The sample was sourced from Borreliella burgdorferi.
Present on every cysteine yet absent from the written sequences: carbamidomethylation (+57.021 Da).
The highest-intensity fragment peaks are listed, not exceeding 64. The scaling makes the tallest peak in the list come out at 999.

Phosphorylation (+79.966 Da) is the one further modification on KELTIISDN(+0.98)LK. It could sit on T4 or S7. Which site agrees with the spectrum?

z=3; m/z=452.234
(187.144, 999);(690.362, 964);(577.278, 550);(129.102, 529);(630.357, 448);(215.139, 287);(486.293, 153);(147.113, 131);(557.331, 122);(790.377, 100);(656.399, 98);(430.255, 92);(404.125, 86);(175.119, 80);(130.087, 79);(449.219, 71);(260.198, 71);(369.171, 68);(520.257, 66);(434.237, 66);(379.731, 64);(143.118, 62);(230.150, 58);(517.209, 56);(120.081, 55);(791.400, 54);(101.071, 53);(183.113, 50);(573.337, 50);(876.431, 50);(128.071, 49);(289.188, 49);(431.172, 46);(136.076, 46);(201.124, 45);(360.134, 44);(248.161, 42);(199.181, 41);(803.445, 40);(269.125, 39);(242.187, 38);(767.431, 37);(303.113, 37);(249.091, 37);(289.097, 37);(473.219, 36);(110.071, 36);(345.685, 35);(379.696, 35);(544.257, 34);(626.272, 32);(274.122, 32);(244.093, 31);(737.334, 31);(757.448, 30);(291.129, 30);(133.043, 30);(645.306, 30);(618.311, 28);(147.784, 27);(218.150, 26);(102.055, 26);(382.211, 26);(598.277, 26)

Modified at T4: KELT(+79.97)IISDN(+0.98)LK. The evidence from y5 at 577.278, y6 at 690.362 and y7 at 803.445 fits T4 and not S7.

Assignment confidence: secure, 99%
Explained peaks: 690.362 (y6); 577.278 (y5); 129.102 (y1-H2O); 147.113 (y1); 130.087 (y1-NH3); 260.198 (y2); 230.150 (a2); 431.172 (ISDN(+0.98) internal); 803.445 (y7); 242.187 (y2-H2O); 473.219 (y4-NH3); 345.685 (y6²⁺); 102.055 (imm. E)